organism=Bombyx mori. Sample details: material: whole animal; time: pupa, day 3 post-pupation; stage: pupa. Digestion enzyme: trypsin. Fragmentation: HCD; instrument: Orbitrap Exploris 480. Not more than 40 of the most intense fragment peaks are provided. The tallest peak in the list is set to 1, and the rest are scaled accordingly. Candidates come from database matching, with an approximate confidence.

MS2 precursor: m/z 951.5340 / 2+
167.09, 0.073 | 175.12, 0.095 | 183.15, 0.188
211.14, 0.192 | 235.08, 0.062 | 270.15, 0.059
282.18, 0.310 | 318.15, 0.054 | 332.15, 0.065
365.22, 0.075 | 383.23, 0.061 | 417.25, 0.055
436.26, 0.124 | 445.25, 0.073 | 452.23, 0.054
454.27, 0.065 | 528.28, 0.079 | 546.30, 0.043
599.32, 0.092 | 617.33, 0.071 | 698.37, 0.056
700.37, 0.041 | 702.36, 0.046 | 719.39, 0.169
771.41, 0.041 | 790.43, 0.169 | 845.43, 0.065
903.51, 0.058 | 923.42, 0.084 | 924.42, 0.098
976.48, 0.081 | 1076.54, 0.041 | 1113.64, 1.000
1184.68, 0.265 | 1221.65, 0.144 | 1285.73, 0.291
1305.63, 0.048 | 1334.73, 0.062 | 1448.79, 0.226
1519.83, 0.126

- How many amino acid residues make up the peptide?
  18 residues.

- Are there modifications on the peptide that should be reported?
  None.

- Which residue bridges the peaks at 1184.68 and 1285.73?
  The observed gap, 101.05, agrees with the residue mass of threonine (T), 101.05.

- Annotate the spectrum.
    175.12 y1+ +R
  452.23 y3+ +NY
  719.39 y6+ +PLG
  790.43 y7+ +A
  903.51 y8+ +I
  1113.64 y10+ +PL
  1184.68 y11+ +A
  1285.73 y12+ +T
  1448.79 y13+ +Y
  1519.83 y14+ +A
  270.15 b3+ +TAP
  383.23 b4+ +L
  454.27 b5+ +A
  617.33 b6+ +Y
  702.36 y6-NH3+
  365.22 b4-H2O+
  436.26 b5-H2O+
  599.32 b6-H2O+
  700.37 b7-H2O+
  771.41 b8-H2O+
  183.15 int PL-CO
  211.14 int PL
  282.18 int APL
  445.25 int PLAY
  546.30 int PLAYT

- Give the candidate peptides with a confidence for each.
  TAPLAYTAPLIAPLGNYR (confidence 99%)

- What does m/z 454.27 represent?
  The ion observed at m/z 454.27 is b5+. It represents the first 5 residues (TAPLA), charge 1+.

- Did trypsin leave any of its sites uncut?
  Count: 0.

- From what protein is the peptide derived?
  Putative cuticle protein (BmorCPH11, C0H6G7), residues 25 to 42.